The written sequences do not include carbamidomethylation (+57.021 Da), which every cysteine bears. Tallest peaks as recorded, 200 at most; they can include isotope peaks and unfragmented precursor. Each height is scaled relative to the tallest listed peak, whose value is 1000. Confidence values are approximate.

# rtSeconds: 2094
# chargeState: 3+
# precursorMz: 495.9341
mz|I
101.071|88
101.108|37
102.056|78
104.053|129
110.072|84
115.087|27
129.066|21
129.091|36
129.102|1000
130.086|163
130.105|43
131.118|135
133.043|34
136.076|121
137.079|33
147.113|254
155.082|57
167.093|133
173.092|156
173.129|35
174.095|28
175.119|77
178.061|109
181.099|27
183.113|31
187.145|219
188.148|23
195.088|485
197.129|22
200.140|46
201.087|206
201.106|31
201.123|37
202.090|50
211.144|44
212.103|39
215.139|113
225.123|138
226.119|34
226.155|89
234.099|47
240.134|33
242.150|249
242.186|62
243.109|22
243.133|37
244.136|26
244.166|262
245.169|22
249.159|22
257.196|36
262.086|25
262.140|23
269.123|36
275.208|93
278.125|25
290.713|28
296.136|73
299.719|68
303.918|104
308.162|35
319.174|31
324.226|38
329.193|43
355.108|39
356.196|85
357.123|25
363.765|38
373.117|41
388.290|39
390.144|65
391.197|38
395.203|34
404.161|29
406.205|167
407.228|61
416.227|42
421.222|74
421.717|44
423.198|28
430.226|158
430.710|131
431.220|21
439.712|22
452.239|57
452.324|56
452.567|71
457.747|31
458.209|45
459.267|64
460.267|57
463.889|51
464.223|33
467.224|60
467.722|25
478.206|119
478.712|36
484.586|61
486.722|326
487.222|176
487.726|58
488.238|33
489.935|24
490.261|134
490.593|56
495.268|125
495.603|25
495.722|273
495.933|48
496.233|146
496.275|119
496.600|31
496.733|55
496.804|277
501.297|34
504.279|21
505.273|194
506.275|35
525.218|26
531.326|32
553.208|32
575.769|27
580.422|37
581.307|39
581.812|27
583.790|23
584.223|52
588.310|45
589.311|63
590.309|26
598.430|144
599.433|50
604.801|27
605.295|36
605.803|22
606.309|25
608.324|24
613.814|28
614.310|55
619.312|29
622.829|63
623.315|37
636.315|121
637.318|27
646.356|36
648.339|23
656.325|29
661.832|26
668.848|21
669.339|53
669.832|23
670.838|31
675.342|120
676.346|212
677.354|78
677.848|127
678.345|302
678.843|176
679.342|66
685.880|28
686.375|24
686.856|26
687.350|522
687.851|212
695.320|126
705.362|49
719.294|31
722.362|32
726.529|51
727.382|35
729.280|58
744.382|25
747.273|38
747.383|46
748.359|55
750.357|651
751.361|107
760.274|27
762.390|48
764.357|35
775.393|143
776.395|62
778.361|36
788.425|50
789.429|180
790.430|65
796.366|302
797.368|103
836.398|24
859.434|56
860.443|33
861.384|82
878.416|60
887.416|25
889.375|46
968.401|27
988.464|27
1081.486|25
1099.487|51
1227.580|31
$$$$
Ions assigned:
mz,ion
101.071,imm. Q
101.108,imm. K
129.102,y1-H2O
130.086,y1-NH3
130.105,y1-H2O isotope
133.043,imm. C(cam)
147.113,y1
225.123,b2-NH3
242.150,b2
257.196,y2-H2O
275.208,y2
299.719,y5^2
308.162,b3-NH3
363.765,y6^2
388.290,y3
489.935,precursor-H2O^3
490.261,precursor-NH3^3
490.593,precursor-NH3^3 isotope
495.933,precursor^3
501.297,y8^2
581.307,y9^2
581.812,y9^2 isotope
598.430,y5
599.433,y5 isotope
614.310,y10-NH3^2
622.829,y10^2
661.832,b11-NH3^2
677.848,y11-H2O^2
678.345,y11-NH3^2
678.843,y11-NH3^2 isotope
679.342,y11-NH3^2 2nd isotope
686.856,y11^2
726.529,y6
760.274,b6
968.401,b8-NH3
1081.486,b9-NH3
Candidate peptides: {"LQT[-18.0106]CCDKPLLKK": 0.80, "LQTCCD[-18.0106]KPLLKK": 0.10}
Taxon: Mus musculus

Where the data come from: The material is from Mus musculus. Sample conditions: genotype: wild type; health: healthy. The peptides result from digestion with trypsin. Instrument: Q Exactive HF-X; fragmentation: HCD.